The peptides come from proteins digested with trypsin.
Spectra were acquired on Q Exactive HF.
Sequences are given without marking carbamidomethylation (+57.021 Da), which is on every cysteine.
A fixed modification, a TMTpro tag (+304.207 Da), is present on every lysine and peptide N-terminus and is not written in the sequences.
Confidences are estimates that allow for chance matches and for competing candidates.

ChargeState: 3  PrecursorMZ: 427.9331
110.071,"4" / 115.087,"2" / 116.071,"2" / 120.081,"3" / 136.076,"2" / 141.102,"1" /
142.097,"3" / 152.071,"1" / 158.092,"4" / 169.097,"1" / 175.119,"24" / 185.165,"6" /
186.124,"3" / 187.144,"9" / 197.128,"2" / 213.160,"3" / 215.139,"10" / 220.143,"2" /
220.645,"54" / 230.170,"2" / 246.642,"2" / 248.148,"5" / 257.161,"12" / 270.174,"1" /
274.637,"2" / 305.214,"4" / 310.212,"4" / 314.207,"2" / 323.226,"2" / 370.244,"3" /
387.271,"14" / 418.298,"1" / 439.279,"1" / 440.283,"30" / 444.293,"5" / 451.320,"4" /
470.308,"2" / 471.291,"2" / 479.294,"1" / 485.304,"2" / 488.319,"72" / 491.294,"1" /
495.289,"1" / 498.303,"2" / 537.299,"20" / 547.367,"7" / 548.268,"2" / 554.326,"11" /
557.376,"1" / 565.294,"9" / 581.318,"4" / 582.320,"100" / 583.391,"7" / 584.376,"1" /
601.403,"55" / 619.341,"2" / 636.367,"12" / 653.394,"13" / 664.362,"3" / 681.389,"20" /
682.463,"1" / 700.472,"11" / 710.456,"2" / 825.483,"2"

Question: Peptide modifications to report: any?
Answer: None to report.

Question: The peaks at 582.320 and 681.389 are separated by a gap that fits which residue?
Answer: Gap 99.069: valine (V), residue mass 99.068.

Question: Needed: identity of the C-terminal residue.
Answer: The residue is arginine (R).

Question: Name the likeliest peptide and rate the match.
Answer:
#1 YNVLTLVR [confident]

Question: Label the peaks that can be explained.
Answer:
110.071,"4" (?) / 115.087,"2" (?) / 116.071,"2" (?) / 120.081,"3" (?) / 136.076,"2" (immonium Y) / 141.102,"1" (?) /
142.097,"3" (?) / 152.071,"1" (?) / 158.092,"4" (y1-17) / 169.097,"1" (?) / 175.119,"24" (y1) / 185.165,"6" (internal VL-28) /
186.124,"3" (?) / 187.144,"9" (internal LT-28) / 197.128,"2" (internal LT-18) / 213.160,"3" (internal VL) / 215.139,"10" (internal LT) / 220.143,"2" (?) /
220.645,"54" (?) / 230.170,"2" (?) / 246.642,"2" (?) / 248.148,"5" (?) / 257.161,"12" (y2-17) / 270.174,"1" (?) /
274.637,"2" (?) / 305.214,"4" (cleaved tag) / 310.212,"4" (?) / 314.207,"2" (internal VLT) / 323.226,"2" (?) / 370.244,"3" (y3-17) /
387.271,"14" (y3) / 418.298,"1" (?) / 439.279,"1" (?) / 440.283,"30" (a1) / 444.293,"5" (?) / 451.320,"4" (?) /
470.308,"2" (y4-18) / 471.291,"2" (y4-17) / 479.294,"1" (?) / 485.304,"2" (?) / 488.319,"72" (y4) / 491.294,"1" (?) /
495.289,"1" (?) / 498.303,"2" (?) / 537.299,"20" (?) / 547.367,"7" (?) / 548.268,"2" (?) / 554.326,"11" (a2) /
557.376,"1" (?) / 565.294,"9" (b2-17) / 581.318,"4" (?) / 582.320,"100" (b2) / 583.391,"7" (y5-18) / 584.376,"1" (y5-17) /
601.403,"55" (y5) / 619.341,"2" (?) / 636.367,"12" (?) / 653.394,"13" (a3) / 664.362,"3" (b3-17) / 681.389,"20" (b3) /
682.463,"1" (y6-18) / 700.472,"11" (y6) / 710.456,"2" (?) / 825.483,"2" (?)

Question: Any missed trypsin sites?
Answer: No.

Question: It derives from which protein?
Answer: Ryanodine receptor 2 (Ryr2, B0LPN4), residues 4238 to 4245.

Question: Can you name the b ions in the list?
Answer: b2 and b3.